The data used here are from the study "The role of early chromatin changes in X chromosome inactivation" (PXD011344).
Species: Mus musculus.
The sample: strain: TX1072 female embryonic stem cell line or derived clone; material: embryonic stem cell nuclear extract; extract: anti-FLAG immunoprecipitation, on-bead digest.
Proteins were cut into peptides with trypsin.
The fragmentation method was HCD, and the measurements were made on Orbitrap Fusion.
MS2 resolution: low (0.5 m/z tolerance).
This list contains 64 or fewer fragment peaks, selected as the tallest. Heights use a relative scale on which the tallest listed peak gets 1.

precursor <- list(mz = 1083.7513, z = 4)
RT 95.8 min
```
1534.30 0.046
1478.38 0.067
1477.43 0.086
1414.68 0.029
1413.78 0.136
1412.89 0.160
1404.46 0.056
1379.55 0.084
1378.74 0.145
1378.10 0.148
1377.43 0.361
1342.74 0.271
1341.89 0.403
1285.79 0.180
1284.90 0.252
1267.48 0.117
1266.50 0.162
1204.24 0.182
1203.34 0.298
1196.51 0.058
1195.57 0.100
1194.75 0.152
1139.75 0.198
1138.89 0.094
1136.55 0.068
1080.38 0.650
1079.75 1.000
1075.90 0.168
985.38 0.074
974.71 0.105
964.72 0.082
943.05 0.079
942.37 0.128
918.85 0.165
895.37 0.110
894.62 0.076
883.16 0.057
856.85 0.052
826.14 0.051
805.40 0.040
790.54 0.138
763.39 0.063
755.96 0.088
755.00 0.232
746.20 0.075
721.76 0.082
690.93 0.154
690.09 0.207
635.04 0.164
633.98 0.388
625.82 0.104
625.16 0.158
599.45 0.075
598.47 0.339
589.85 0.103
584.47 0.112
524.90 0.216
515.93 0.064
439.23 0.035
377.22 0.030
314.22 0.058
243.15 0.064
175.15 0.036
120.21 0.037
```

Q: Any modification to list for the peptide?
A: No modification to report.

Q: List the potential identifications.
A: QMREMEENFALEAANYQDTIGRLQDEIQNMKEEMAR (almost certain)

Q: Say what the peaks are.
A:
* 175.15 = y_1+ +R
* 377.22 = y_3+ +MA
* 763.39 = y_6+ +KEE
* 1378.74 = y_11+
* 974.71 = y_16++
* 721.76 = y_18+++ +TI
* 1138.89 = y_19++ +D
* 1203.34 = y_20++ +Q
* 1284.90 = y_21++ +Y
* 856.85 = y_21+++
* 1341.89 = y_22++ +N
* 1377.43 = y_23++ +A
* 918.85 = y_23+++
* 1412.89 = y_24++ +A
* 942.37 = y_24+++
* 1477.43 = y_25++ +E
* 805.40 = b_6+
* 524.90 = b_8++ +EN
* 598.47 = b_9++ +F
* 1266.50 = b_10+ +A
* 633.98 = b_10++
* 755.00 = b_12++ +LE
* 790.54 = b_13++ +A
* 826.14 = b_14++ +A
* 883.16 = b_15++ +N
* 964.72 = b_16++ +Y
* 243.15 = b_2-NH3+
* 690.09 = y_11++ or b_11++
* 120.21 = immonium F
* 1267.48 = b_10+ iso1

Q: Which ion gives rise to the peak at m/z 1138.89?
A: The peak at m/z 1138.89 is assigned to y_19++, which represents the last 19 residues (DTIGRLQDEIQNMKEEMAR), charge 2+.

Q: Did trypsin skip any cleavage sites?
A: 3 found, after R3, R22 and K31.

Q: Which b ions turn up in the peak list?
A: b6, b8, b9, b10, b12, b13, b14, b15 and b16.